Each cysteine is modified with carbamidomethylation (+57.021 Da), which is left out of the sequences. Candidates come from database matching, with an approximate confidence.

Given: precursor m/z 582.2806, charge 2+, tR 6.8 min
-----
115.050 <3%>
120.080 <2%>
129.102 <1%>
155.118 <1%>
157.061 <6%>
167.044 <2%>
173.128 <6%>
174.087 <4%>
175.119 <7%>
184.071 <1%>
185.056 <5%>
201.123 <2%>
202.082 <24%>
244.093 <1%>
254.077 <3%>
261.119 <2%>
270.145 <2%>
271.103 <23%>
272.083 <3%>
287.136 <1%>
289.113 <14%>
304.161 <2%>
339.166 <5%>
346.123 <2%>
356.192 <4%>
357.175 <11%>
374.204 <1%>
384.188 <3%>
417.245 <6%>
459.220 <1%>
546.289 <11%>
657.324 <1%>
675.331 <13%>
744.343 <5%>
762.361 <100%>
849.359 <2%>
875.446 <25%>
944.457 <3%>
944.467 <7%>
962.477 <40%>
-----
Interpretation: SNSISEELER (confident, 99%)
Modifications: none | Calculated mass: 1162.5466 Da | Precursor error: +0.0 ppm | Share of listed intensity explained: 84% | Bond coverage: 8 of 9 | Observed mass: 1162.547 Da
Fragment annotation: int SI-CO 173.128, a2 174.087, y1 175.119, b2-H2O 184.071, b2-NH3 185.056, int SI 201.123, b2 202.082, a3 261.119, b3-H2O 271.103, y2-NH3 287.136, b3 289.113, y2 304.161, int SEE 346.123, b4-H2O 384.188, y3 417.245, y4 546.289, y5-H2O 657.324, y5 675.331, y6 762.361, y7 875.446, y8-H2O 944.467, y8 962.477

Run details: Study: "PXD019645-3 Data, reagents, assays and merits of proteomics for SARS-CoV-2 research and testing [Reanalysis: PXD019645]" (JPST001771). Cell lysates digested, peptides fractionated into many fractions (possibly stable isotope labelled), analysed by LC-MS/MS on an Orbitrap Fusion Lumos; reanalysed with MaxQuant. Recorded for this sample: material: cells. Digestion of the proteins employed trypsin. Acquisition instrument: Orbitrap Fusion Lumos.